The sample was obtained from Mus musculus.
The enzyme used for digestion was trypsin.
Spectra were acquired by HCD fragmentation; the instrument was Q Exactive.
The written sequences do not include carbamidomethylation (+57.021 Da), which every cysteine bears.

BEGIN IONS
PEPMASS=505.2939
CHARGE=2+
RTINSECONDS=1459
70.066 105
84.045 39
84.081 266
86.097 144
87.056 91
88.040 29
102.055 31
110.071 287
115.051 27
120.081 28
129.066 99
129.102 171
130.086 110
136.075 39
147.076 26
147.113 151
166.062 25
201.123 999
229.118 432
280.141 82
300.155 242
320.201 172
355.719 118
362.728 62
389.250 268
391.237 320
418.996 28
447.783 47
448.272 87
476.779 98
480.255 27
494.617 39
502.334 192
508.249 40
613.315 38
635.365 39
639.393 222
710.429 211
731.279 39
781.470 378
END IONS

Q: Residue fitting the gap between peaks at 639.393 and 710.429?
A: The gap comes to 71.036. The residue that fits is alanine (A), residue mass 71.037.

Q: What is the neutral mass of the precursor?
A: 1008.573 Da; that is (m/z − 1.00728) times 2.

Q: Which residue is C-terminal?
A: That is lysine (K).

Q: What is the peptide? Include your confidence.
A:
#1 DIAAHIK[+114.0429]K	0.99

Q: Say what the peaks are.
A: a2 = 201.123; b2 = 229.118; y6 = 781.470; y6²⁺ = 391.237; H immonium = 110.071; y2 = 389.250; K-NH3 immonium = 84.081; b3 = 300.155; y4 = 639.393; y5 = 710.429; y3 = 502.334; y4²⁺ = 320.201; y1-H2O = 129.102; y1 = 147.113; L/I immonium = 86.097; y5²⁺ = 355.719; y1-NH3 = 130.086; internal-AAH = 280.141; y7²⁺ = 447.783; b5 = 508.249; a1 = 88.040; a5 = 480.255

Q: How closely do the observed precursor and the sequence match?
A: Calculation gives m/z 505.2931, hence an error of +1.6 ppm.

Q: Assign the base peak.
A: m/z 201.123 is due to a2, that is, the first 2 residues (DI), charge 1+, minus CO.